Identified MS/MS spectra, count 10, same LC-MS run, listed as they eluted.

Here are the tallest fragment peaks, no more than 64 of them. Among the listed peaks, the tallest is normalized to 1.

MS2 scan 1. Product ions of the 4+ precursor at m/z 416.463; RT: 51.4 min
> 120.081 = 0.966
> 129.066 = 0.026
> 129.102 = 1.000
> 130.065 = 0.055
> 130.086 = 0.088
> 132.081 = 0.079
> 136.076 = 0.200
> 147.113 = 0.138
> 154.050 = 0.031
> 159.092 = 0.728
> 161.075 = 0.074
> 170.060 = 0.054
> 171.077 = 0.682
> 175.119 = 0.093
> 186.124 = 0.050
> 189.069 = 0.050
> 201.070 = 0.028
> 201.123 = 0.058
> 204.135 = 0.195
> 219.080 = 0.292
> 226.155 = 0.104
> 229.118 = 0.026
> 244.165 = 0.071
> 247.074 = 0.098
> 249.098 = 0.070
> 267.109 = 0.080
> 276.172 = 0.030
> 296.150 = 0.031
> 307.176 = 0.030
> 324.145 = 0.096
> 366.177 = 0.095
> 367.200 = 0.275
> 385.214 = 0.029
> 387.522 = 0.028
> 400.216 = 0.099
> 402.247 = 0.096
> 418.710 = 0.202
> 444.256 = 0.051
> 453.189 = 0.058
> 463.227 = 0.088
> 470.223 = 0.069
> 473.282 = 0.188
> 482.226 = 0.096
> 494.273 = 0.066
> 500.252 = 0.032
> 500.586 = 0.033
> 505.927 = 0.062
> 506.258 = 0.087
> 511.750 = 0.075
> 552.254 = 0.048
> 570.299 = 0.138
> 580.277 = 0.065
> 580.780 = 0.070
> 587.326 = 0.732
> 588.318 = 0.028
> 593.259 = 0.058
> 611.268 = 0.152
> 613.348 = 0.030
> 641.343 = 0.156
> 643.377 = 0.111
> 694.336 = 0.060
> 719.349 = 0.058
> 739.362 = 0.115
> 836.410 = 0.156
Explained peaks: [(147.113, "y_1"), (204.135, "y_2"), (367.200, "y_3"), (482.226, "y_4"), (611.268, "y_5"), (739.362, "y_6"), (836.410, "y_7"), (418.710, "y_7^2"), (511.750, "y_8^2"), (580.277, "y_9^2"), (694.336, "y_11^2"), (463.227, "y_11^3"), (505.927, "y_12^3"), (276.172, "b_2"), (641.343, "b_5"), (129.102, "y_1-H2O"), (130.086, "y_1-NH3"), (186.124, "y_2-H2O"), (593.259, "y_5-H2O"), (613.348, "a_5"), (201.123, "int VE-CO"), (226.155, "int PK"), (229.118, "int VE"), (249.098, "int EH-H2O"), (267.109, "int EH"), (296.150, "int HW-CO"), (324.145, "int HW"), (366.177, "int VEH"), (453.189, "int EHW"), (470.223, "int PKED"), (494.273, "int KVEH"), (552.254, "int VEHW"), (120.081, "F immonium"), (136.076, "Y immonium"), (159.092, "W immonium"), (506.258, "y_12^3 isotope"), (580.780, "y_9^2 isotope")]
Proposed peptides:
  FKVEHWPKEDYGK, probability 0.99
Modified residues: none
Molecular formula: C79H111N19O21
Monoisotopic mass: 1661.8202 Da
Cleavages seen: 11 of 12
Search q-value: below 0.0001

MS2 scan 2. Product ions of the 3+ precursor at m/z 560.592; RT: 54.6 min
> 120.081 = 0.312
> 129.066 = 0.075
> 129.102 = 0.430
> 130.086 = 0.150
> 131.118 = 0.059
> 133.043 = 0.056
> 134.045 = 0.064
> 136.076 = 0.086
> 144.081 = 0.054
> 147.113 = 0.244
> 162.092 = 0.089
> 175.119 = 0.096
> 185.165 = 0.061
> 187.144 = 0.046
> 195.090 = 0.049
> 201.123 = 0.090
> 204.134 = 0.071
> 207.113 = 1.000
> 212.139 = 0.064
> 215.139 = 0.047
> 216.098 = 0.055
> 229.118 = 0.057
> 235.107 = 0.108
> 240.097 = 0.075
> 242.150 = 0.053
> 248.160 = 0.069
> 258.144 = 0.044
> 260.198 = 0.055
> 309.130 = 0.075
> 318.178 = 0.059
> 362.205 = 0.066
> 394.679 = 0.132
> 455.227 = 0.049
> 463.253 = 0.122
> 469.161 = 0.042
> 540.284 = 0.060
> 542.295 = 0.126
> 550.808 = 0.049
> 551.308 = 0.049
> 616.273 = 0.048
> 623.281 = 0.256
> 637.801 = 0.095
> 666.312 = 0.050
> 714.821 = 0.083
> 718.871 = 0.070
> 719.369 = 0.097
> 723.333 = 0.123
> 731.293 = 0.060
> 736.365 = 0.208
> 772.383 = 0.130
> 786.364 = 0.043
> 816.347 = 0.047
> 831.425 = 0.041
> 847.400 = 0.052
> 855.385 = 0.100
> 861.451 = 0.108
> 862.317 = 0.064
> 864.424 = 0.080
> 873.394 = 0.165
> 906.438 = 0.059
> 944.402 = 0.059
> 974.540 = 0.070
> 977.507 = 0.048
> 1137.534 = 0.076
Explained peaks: [(147.113, "y_1"), (248.160, "y_2"), (362.205, "y_3"), (463.253, "y_4"), (623.281, "y_5"), (736.365, "y_6"), (864.424, "y_7"), (977.507, "y_8"), (1137.534, "y_9"), (637.801, "y_10^2"), (666.312, "y_11^2"), (723.333, "y_12^2"), (235.107, "b_2"), (816.347, "b_7"), (944.402, "b_8"), (129.102, "y_1-H2O"), (130.086, "y_1-NH3"), (847.400, "y_7-NH3"), (714.821, "y_12-NH3^2"), (207.113, "a_2"), (216.098, "int TN"), (242.150, "int LQ"), (309.130, "int NGH"), (469.161, "int NGHC(cam)"), (120.081, "F immonium"), (133.043, "C(cam) immonium")]
Proposed peptides:
  SFNGHC(cam)LQLC(cam)TNTK, probability 0.99
Modified residues: carbamidomethylation on C6 and carbamidomethylation on C10
Molecular formula: C69H110N22O23S2
Monoisotopic mass: 1678.7556 Da
Cleavages seen: 12 of 13
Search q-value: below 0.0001

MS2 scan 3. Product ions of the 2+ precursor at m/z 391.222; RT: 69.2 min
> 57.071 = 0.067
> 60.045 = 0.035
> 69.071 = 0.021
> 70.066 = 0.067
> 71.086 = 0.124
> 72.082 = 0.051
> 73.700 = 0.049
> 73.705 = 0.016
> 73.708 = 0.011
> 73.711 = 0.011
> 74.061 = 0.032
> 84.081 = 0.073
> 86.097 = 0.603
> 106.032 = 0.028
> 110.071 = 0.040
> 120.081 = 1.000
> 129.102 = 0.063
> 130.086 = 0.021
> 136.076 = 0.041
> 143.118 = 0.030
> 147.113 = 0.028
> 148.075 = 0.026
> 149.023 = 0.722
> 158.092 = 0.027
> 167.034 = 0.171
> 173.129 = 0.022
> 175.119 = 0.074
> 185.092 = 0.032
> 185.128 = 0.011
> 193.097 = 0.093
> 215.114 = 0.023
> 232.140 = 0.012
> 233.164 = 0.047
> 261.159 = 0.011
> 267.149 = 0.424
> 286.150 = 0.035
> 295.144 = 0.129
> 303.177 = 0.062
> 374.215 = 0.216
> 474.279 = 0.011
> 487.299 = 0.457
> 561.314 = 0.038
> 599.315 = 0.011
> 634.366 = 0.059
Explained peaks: [(175.119, "y_1"), (232.140, "y_2"), (303.177, "y_3"), (374.215, "y_4"), (487.299, "y_5"), (634.366, "y_6"), (295.144, "b_2"), (158.092, "y_1-NH3"), (215.114, "y_2-NH3"), (286.150, "y_3-NH3"), (267.149, "a_2"), (185.128, "int LA"), (233.164, "int FL-CO"), (261.159, "int FL"), (86.097, "L/I immonium"), (120.081, "F immonium")]
Proposed peptides:
  FFLAAGR, probability 0.99
Modified residues: none
Molecular formula: C38H56N10O8
Monoisotopic mass: 780.4283 Da
Cleavages seen: 6 of 6
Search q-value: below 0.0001

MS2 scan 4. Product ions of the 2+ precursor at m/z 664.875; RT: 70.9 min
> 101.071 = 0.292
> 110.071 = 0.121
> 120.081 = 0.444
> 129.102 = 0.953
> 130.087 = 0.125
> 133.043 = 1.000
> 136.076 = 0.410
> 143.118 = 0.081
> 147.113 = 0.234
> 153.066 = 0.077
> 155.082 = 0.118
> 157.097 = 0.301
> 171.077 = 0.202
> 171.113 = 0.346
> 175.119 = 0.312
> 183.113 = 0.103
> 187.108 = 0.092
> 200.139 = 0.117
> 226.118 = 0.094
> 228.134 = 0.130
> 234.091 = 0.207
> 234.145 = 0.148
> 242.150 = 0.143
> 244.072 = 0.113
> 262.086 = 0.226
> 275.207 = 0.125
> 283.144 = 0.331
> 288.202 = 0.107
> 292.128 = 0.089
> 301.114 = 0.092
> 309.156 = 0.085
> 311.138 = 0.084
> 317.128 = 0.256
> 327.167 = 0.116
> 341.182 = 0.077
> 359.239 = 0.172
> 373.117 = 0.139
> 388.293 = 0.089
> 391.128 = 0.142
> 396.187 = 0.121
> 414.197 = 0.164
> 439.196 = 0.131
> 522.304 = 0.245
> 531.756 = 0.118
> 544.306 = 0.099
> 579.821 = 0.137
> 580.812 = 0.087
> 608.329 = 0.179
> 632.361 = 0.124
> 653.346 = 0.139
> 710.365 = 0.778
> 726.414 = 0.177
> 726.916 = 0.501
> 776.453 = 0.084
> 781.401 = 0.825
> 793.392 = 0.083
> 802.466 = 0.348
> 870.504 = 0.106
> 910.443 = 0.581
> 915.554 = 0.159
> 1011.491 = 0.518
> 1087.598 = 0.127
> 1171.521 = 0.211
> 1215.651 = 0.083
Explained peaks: [(147.113, "y_1"), (275.207, "y_2"), (388.293, "y_3"), (632.361, "y_5"), (802.466, "y_7"), (915.554, "y_8"), (1087.598, "y_10"), (544.306, "y_10^2"), (579.821, "y_11^2"), (1215.651, "y_12"), (608.329, "y_12^2"), (171.113, "b_2"), (242.150, "b_3"), (414.197, "b_5"), (129.102, "y_1-H2O"), (130.087, "y_1-NH3"), (396.187, "b_5-H2O"), (143.118, "a_2")]
Proposed peptides:
  LGAGDLGIEDIKK, probability 0.99
Modified residues: none
Molecular formula: C58H101N15O20
Monoisotopic mass: 1327.7347 Da
Cleavages seen: 9 of 12
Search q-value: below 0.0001

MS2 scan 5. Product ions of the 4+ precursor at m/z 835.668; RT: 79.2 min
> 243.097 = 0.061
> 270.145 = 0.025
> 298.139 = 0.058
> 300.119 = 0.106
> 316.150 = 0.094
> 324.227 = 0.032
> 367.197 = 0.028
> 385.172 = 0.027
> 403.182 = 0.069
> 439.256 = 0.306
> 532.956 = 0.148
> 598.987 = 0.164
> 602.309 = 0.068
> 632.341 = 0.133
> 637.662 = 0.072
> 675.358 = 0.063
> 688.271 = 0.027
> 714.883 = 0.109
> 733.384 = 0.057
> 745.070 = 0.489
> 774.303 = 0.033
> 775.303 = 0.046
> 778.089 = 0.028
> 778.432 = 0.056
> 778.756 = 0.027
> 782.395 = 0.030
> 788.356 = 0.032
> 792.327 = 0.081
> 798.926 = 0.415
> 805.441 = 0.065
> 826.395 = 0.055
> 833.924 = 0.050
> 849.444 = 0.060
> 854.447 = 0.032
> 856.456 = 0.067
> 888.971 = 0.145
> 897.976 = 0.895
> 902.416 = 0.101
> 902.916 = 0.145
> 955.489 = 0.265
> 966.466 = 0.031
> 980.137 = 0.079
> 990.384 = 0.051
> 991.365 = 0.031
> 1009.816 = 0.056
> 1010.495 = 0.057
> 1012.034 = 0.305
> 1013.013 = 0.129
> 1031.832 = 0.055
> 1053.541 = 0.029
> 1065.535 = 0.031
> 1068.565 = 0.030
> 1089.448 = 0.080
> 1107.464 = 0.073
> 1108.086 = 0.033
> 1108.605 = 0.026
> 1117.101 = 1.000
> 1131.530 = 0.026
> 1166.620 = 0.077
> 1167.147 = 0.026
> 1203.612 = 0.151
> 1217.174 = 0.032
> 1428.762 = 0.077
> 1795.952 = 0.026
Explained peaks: [(856.456, "y_9"), (1203.612, "y_12"), (602.309, "y_12^2"), (1428.762, "y_14"), (714.883, "y_14^2"), (798.926, "y_16^2"), (532.956, "y_16^3"), (849.444, "y_17^2"), (897.976, "y_18^2"), (598.987, "y_18^3"), (955.489, "y_19^2"), (1012.034, "y_20^2"), (1068.565, "y_21^2"), (1117.101, "y_22^2"), (745.070, "y_22^3"), (778.089, "y_23^3"), (1217.174, "y_24^2"), (316.150, "b_3"), (403.182, "b_4"), (792.327, "b_8"), (1107.464, "b_11"), (888.971, "y_18-H2O^2"), (1108.086, "y_22-H2O^2"), (298.139, "b_3-H2O"), (385.172, "b_4-H2O"), (774.303, "b_8-H2O"), (990.384, "b_10-H2O"), (991.365, "b_10-NH3"), (1089.448, "b_11-H2O"), (270.145, "int TPA"), (324.227, "int PII"), (367.197, "int PTPA"), (439.256, "int PIID")]
Proposed peptides:
  SDISSGNMDTVPIIDPTPAPKPSYPSRPAGSGK, probability 0.90
Modified residues: none
Molecular formula: C144H231N39O50S
Monoisotopic mass: 3338.6453 Da
Cleavages seen: 15 of 32
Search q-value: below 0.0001

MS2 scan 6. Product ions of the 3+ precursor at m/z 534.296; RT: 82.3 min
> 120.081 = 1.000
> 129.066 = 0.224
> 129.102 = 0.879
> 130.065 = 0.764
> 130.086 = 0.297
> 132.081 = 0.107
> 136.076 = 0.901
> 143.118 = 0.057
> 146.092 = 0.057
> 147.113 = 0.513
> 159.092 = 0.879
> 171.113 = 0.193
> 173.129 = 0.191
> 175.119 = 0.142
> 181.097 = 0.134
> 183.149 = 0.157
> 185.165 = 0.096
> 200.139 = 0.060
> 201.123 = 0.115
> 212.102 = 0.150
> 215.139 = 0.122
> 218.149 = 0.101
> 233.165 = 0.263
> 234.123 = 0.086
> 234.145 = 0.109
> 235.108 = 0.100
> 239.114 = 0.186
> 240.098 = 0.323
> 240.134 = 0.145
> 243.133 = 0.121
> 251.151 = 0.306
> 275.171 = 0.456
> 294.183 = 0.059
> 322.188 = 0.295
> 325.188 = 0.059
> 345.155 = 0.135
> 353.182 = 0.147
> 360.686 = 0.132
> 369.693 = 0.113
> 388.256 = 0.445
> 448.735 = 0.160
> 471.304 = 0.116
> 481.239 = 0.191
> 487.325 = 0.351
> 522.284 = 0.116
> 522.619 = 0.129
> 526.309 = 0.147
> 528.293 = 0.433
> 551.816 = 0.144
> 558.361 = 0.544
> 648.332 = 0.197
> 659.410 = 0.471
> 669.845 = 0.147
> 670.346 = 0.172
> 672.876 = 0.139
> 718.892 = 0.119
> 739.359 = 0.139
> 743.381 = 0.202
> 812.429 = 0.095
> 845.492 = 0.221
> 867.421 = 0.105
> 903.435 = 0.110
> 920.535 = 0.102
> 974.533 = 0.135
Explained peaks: [(147.113, "y_1"), (218.149, "y_2"), (275.171, "y_3"), (388.256, "y_4"), (487.325, "y_5"), (558.361, "y_6"), (659.410, "y_7"), (845.492, "y_8"), (974.533, "y_9"), (551.816, "y_10^2"), (672.876, "y_12^2"), (129.102, "y_1-H2O"), (130.086, "y_1-NH3"), (200.139, "y_2-H2O"), (201.123, "y_2-NH3"), (239.114, "b_2-H2O"), (240.098, "b_2-NH3"), (353.182, "b_3-NH3"), (481.239, "b_4-H2O"), (739.359, "b_6-NH3"), (369.693, "b_6-H2O^2"), (528.293, "prec-H2O^3"), (129.066, "int GA"), (143.118, "int AV-CO"), (171.113, "int AV"), (215.139, "int LE-CO"), (243.133, "int LE"), (159.092, "W immonium")]
Proposed peptides:
  QQLEKEWTAVLGAK, probability 0.99
Modified residues: none
Molecular formula: C72H117N19O22
Monoisotopic mass: 1599.8621 Da
Cleavages seen: 11 of 13
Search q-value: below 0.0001

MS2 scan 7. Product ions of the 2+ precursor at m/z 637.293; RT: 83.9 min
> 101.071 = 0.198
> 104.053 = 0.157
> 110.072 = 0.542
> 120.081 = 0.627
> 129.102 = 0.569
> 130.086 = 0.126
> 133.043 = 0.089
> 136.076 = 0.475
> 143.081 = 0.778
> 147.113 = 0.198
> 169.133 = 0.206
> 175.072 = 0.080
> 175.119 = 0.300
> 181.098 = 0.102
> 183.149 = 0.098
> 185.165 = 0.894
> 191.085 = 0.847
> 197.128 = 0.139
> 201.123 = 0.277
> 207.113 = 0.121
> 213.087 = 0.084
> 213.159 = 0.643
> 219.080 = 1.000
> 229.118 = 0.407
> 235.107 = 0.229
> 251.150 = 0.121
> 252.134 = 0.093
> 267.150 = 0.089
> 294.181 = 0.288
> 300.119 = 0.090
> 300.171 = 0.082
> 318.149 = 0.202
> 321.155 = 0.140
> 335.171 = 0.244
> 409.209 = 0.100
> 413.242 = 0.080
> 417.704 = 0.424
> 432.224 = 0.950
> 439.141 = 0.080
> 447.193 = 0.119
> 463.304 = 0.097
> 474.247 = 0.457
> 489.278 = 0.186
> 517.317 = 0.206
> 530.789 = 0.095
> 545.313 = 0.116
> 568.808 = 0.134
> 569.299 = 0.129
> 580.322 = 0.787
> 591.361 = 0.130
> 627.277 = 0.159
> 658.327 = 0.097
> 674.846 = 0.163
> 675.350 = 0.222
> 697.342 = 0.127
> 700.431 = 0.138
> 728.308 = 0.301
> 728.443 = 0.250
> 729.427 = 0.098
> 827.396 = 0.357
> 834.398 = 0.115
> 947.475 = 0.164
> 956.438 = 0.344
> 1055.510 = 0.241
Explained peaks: [(147.113, "y_1"), (294.181, "y_2"), (409.209, "y_3"), (627.277, "y_5"), (827.396, "y_7"), (956.438, "y_8"), (1055.510, "y_9"), (219.080, "b_2"), (318.149, "b_3"), (447.193, "b_4"), (129.102, "y_1-H2O"), (130.086, "y_1-NH3"), (191.085, "a_2"), (104.053, "M immonium"), (120.081, "F immonium")]
Proposed peptides:
  SMVEVTSMDFK, probability 0.99
Modified residues: none
Molecular formula: C54H88N12O19S2
Monoisotopic mass: 1272.5730 Da
Cleavages seen: 7 of 10
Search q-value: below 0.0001

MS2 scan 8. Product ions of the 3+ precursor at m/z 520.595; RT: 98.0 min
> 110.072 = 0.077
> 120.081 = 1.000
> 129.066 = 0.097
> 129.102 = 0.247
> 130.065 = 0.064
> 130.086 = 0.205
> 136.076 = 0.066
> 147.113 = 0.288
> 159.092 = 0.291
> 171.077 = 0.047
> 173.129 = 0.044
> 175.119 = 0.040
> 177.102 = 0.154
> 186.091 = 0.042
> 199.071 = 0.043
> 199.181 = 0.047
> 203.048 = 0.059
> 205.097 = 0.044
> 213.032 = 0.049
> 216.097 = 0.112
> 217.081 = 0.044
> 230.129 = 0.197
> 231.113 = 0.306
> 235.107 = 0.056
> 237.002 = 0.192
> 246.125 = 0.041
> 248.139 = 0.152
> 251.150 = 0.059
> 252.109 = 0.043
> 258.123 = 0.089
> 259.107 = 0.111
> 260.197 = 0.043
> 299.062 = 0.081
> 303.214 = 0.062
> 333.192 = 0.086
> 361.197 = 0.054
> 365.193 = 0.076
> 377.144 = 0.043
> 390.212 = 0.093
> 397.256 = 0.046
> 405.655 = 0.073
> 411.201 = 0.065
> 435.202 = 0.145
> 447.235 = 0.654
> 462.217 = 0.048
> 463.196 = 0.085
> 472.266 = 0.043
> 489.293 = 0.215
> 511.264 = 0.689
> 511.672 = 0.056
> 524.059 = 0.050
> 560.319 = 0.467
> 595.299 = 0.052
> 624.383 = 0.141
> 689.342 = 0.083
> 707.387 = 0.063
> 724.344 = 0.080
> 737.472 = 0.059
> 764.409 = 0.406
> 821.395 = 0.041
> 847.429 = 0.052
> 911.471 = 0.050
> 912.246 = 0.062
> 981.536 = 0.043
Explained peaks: [(147.113, "y_1"), (260.197, "y_2"), (397.256, "y_3"), (624.383, "y_5"), (737.472, "y_6"), (981.536, "y_8"), (216.097, "b_2"), (129.102, "y_1-H2O"), (130.086, "y_1-NH3"), (199.071, "b_2-NH3"), (365.193, "int INH"), (110.072, "H immonium"), (120.081, "F immonium")]
Proposed peptides:
  TNTDFDELINHLK, probability 0.99
Modified residues: none
Molecular formula: C68H106N18O24
Monoisotopic mass: 1558.7627 Da
Cleavages seen: 7 of 12
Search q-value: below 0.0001

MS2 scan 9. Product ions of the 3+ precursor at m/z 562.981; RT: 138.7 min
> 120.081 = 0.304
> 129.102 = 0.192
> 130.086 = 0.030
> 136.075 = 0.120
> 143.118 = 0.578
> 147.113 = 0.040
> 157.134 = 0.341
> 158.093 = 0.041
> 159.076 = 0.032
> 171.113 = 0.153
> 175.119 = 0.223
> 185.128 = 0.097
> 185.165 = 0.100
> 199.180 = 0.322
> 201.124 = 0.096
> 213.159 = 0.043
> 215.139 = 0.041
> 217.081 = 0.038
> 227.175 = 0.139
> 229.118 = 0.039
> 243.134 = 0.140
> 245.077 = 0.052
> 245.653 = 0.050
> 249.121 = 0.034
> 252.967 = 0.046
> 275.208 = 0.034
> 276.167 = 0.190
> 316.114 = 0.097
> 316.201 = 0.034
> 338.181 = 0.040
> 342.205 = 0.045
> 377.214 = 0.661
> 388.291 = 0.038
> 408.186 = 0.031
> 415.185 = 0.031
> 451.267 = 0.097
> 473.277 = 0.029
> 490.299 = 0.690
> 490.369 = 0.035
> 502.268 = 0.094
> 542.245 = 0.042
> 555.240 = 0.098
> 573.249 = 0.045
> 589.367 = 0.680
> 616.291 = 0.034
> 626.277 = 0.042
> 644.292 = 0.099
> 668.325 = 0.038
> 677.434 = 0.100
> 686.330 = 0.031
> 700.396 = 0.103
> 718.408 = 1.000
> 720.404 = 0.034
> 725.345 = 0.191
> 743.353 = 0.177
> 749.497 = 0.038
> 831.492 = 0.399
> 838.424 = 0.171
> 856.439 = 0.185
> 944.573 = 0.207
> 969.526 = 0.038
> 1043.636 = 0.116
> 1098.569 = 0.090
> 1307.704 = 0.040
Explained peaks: [(175.119, "y_1"), (276.167, "y_2"), (377.214, "y_3"), (490.299, "y_4"), (245.653, "y_4^2"), (589.367, "y_5"), (718.408, "y_6"), (831.492, "y_7"), (944.573, "y_8"), (1043.636, "y_9"), (171.113, "b_2"), (573.249, "b_6"), (644.292, "b_7"), (743.353, "b_8"), (856.439, "b_9"), (969.526, "b_10"), (1098.569, "b_11"), (158.093, "y_1-NH3"), (473.277, "y_4-NH3"), (700.396, "y_6-H2O"), (555.240, "b_6-H2O"), (626.277, "b_7-H2O"), (725.345, "b_8-H2O"), (838.424, "b_9-H2O"), (143.118, "a_2"), (616.291, "a_7"), (159.076, "int GT"), (185.165, "int VL-CO"), (199.180, "int LI-CO"), (201.124, "int EV-CO"), (213.159, "int VL"), (215.139, "int LT"), (217.081, "int TD"), (227.175, "int LI"), (229.118, "int EV"), (243.134, "int IE"), (245.077, "int DE"), (316.114, "int DEA"), (415.185, "int DEAV")]
Proposed peptides:
  GLGTDEAVLIEVLTTR, probability 0.99
Modified residues: none
Molecular formula: C73H127N19O26
Monoisotopic mass: 1685.9200 Da
Cleavages seen: 11 of 15
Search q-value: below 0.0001

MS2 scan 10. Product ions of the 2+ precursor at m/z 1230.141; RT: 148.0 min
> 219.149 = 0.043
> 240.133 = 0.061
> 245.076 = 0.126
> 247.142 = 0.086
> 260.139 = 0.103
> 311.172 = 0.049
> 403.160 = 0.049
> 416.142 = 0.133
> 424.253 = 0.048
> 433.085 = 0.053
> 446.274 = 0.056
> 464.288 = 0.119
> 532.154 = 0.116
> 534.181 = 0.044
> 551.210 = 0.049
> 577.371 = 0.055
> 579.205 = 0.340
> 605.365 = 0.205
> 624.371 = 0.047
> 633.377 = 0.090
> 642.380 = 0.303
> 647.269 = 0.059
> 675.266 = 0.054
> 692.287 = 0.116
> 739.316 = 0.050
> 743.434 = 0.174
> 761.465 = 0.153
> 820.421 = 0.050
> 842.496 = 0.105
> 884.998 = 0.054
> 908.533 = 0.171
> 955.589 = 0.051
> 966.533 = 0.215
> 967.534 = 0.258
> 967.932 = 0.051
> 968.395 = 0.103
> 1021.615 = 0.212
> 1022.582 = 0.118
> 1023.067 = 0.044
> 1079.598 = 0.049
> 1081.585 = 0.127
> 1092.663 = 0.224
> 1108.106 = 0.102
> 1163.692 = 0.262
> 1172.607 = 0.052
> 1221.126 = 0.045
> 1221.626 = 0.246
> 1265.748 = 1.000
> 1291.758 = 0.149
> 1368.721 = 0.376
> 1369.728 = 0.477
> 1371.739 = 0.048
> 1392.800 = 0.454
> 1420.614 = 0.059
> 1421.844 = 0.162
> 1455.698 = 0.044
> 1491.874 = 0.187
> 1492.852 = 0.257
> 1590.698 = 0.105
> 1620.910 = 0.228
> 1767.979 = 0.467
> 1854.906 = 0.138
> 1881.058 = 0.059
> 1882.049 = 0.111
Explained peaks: [(605.365, "y_5"), (761.465, "y_6"), (908.533, "y_7"), (1021.615, "y_8"), (1092.663, "y_9"), (1163.692, "y_10"), (1291.758, "y_11"), (1392.800, "y_12"), (1491.874, "y_13"), (1620.910, "y_14"), (1767.979, "y_15"), (1881.058, "y_16"), (1022.582, "y_17^2"), (1079.598, "y_18^2"), (1108.106, "y_19^2"), (1172.607, "y_20^2"), (245.076, "b_2"), (416.142, "b_4"), (579.205, "b_5"), (692.287, "b_6"), (968.395, "b_8"), (1854.906, "b_16"), (675.266, "b_6-NH3"), (551.210, "a_5"), (1221.126, "prec-H2O^2"), (1221.626, "prec-NH3^2"), (1882.049, "y_16 isotope")]
Proposed peptides:
  DEGNYIFEVTQAALFRPFTIK, probability 0.90
Modified residues: none
Molecular formula: C115H171N27O33
Monoisotopic mass: 2458.2533 Da
Cleavages seen: 16 of 20
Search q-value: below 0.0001

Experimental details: In terms of species, the sample is from Nematostella vectensis. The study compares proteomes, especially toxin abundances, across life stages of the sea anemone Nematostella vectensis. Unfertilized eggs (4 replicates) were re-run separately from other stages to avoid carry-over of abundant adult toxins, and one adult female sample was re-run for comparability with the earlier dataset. The peptides come from proteins digested with trypsin. Recorded with HCD fragmentation (instrument: Q Exactive).